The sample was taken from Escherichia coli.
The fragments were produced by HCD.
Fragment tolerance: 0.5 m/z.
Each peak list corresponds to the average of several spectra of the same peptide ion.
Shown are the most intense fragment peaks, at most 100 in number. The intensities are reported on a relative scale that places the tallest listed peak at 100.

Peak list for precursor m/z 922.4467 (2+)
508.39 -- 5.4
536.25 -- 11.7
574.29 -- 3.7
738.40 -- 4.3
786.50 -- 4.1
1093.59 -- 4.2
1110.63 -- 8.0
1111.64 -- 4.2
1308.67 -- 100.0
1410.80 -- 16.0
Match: GDYVTPTQPFSELSFR
Confidence: tentative, 60%
Explained peaks: 508.39: a5, 536.25: b5, 738.40: y6, 1093.59: y9-NH3, 1110.63: y9, 1111.64: y9 isotope, 1308.67: y11